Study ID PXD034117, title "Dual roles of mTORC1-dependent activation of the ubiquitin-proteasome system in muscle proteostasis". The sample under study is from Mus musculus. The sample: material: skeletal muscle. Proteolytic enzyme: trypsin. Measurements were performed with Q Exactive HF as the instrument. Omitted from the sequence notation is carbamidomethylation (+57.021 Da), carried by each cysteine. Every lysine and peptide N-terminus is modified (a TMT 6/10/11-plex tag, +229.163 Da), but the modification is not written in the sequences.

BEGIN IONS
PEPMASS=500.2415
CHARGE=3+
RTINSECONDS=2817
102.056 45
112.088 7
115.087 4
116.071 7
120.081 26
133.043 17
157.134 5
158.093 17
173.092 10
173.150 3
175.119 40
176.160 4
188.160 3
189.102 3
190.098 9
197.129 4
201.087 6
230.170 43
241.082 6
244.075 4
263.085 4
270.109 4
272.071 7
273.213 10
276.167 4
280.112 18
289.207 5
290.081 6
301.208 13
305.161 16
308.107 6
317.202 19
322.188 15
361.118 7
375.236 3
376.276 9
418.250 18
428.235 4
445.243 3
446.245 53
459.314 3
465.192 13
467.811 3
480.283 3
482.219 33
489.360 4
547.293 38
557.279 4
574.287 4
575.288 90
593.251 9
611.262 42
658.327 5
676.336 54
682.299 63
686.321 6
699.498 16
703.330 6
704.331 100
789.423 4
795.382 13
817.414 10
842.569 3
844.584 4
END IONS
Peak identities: 175.12 = y1+ | 322.19 = y2+ | 482.22 = y3+ | 611.26 = y4+ | 682.30 = y5+ | 795.38 = y6+ | 317.20 = b1+ | 446.25 = b2+ | 575.29 = b3+ | 704.33 = b4+ | 817.41 = b5+ | 158.09 = y1-NH3+ | 305.16 = y2-NH3+ | 465.19 = y3-NH3+ | 593.25 = y4-H2O+ | 428.24 = b2-H2O+ | 557.28 = b3-H2O+ | 686.32 = b4-H2O+ | 289.21 = a1+ | 418.25 = a2+ | 547.29 = a3+ | 676.34 = a4+ | 789.42 = a5+ | 173.09 = internal AE-CO | 201.09 = internal AE | 272.07 = internal EC-H2O | 280.11 = internal CF-CO | 290.08 = internal EC | 308.11 = internal CF | 361.12 = internal AEC | 102.06 = E immonium | 112.09 = R-NH3 immonium | 120.08 = F immonium | 133.04 = C(cam) immonium | 230.17 = intact tag
Possible identities:
1. SEEELAECFR - 99%
Formula: C60[13C]4H100N15[15N]O23S
Share of listed intensity explained: 85%
Bond coverage: 9 of 9
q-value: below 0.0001
Residues the ladder does not order: none